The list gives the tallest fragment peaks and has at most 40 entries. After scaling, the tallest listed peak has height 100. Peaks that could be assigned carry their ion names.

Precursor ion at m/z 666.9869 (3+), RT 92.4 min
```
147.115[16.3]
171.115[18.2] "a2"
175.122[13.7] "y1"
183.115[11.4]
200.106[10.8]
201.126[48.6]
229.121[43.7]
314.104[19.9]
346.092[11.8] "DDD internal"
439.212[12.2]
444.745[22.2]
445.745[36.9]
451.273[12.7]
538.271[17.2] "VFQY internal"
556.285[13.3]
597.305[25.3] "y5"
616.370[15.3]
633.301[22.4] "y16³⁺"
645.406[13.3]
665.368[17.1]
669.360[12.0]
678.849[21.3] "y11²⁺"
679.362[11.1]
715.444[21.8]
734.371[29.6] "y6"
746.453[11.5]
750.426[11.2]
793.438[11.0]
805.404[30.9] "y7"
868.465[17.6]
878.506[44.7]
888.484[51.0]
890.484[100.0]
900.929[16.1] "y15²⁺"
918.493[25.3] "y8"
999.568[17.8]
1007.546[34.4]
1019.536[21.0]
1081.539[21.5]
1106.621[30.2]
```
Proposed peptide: TPDDDVFQYLAHTYASR
Match confidence: firm
Formula: C89H127N23O30
Theoretical neutral mass: 1997.9119 Da
Precursor mass error: +13.5 ppm
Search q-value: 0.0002
Source protein: Carboxypeptidase M (CPM, P14384)
Taxon: Homo sapiens
Peptide ends: one end was not made by the enzyme
Order not fixed by the main ion series: D3-V6, F7-Y9, T13-S16

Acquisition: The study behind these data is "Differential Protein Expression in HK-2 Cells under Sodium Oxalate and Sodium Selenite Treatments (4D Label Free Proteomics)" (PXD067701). Sample species: Homo sapiens. Human proximal tubular HK-2 cells were exposed to sodium oxalate (with sodium selenite also studied) to investigate oxalate-induced injury and ferroptosis by label-free proteomics. These runs hold untreated HK-2 cells and sodium oxalate-treated cells, three replicates each. Sample details: strain: HK-2; material: cells. Peptides were generated by digestion with trypsin. Instrument: Q Exactive; fragmentation: HCD.